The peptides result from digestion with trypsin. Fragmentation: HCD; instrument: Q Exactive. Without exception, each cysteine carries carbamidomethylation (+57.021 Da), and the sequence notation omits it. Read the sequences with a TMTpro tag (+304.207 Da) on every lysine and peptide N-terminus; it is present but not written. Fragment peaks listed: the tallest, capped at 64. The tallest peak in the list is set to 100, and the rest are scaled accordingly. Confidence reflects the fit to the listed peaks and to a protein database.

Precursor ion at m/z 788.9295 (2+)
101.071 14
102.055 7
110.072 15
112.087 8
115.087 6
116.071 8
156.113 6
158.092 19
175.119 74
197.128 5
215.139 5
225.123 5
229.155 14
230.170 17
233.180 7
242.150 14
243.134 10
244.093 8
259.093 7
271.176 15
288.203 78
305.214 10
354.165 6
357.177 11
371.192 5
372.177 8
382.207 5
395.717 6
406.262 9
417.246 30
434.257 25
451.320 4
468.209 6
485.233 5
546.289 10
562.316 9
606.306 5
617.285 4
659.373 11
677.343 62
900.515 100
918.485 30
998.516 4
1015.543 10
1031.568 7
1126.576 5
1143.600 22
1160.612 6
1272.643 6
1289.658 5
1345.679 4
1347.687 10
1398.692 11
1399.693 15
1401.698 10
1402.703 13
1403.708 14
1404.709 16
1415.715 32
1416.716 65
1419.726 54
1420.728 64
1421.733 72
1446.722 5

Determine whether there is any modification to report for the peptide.
No, nothing to report.

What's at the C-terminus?
Arginine (R)

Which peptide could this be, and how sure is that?
EQDLQLEELR [confident]

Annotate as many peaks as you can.
mz,ion
175.119,y1
288.203,y2
417.246,y3
546.289,y4
659.373,y5
900.515,y7
1015.543,y8
1143.600,y9
434.257,b1
562.316,b2
677.343,b3
918.485,b5
1031.568,b6
1160.612,b7
1289.658,b8
158.092,y1-NH3
271.176,y2-NH3
998.516,y8-NH3
1126.576,y9-NH3
406.262,a1
215.139,internal-LE-CO
225.123,internal-LE-H2O
242.150,internal-LQ
243.134,internal-LE
244.093,internal-QD
259.093,internal-EE
354.165,internal-LEE-H2O
357.177,internal-QDL
371.192,internal-QLE
372.177,internal-LEE
485.233,internal-QDLQ
101.071,immonium Q
102.055,immonium E
112.087,immonium R-NH3
305.214,intact tag

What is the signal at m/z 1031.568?
The peak at m/z 1031.568 is b6: the first 6 residues (EQDLQL), charge 1+.

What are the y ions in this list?
y1, y2, y3, y4, y5, y7, y8 and y9.

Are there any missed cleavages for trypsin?
No site was missed.